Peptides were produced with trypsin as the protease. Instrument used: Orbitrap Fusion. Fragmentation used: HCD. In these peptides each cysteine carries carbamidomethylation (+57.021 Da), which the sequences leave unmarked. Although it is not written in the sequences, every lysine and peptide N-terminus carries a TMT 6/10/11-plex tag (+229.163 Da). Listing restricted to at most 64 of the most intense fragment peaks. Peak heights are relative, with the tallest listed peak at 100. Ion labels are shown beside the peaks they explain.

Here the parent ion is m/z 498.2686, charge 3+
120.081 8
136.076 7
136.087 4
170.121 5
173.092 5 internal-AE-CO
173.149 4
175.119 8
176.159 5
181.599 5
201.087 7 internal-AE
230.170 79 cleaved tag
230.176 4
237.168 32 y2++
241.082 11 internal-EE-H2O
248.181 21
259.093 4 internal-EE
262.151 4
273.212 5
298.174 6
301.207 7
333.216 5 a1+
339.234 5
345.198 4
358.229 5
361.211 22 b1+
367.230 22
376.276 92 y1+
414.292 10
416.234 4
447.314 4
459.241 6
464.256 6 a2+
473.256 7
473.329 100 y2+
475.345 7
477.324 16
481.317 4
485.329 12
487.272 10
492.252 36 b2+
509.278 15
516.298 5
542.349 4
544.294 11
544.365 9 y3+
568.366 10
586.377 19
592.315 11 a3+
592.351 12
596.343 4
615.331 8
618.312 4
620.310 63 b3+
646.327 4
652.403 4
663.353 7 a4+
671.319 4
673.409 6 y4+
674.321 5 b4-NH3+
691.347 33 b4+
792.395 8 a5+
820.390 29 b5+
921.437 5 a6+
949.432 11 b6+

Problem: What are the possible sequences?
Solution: MMQAEEAPK (secure)

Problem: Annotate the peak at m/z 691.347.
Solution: The annotation at m/z 691.347 is b4+, which stands for the first 4 residues (MMQA), charge 1+.

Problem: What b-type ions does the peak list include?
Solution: b1, b2, b3, b4, b5 and b6.

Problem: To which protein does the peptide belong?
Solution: Calcium-transporting ATPase type 2C member 1 (Atp2c1, Q64566), residues 247 to 255.

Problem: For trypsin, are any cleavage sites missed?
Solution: No, none.